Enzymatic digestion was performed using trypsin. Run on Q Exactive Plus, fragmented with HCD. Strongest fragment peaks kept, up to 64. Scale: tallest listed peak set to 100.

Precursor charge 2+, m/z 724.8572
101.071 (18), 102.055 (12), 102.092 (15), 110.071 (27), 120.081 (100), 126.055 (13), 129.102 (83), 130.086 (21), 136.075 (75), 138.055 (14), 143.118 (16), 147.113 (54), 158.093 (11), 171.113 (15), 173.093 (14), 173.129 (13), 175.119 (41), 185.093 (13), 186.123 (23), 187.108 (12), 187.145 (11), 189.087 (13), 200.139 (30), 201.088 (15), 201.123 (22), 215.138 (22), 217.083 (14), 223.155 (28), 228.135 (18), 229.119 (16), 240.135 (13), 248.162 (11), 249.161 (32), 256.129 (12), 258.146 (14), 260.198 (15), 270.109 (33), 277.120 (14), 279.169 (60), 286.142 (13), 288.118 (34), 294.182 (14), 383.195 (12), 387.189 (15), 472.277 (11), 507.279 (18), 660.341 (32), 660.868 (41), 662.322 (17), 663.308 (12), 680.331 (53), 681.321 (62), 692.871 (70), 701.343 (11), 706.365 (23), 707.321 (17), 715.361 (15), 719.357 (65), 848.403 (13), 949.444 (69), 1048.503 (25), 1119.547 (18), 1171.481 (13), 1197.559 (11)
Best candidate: IN(+0.98)TAVTEPDGTTTK
Est. probability: 98%
Formula: C60H101N15O26
Intensity explained: 32%
Backbone bonds with an ion: 9 of 13
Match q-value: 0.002
Neutral mass: 1447.700 Da
Residues whose order the peaks leave open: I1-N2, P8-D9, G10-T12
Fragment assignments: 102.06 = immonium E, 129.10 = y1-H2O, 130.09 = y1-NH3, 147.11 = y1, 201.12 = a2, 229.12 = b2, 248.16 = y2, 270.11 = int PDG, 288.12 = int N(+0.98)TA, 383.20 = b4-H2O, 387.19 = int N(+0.98)TAV, 507.28 = y5, 701.34 = y7-H2O, 719.36 = y7, 848.40 = y8, 949.44 = y9, 1048.50 = y10, 1119.55 = y11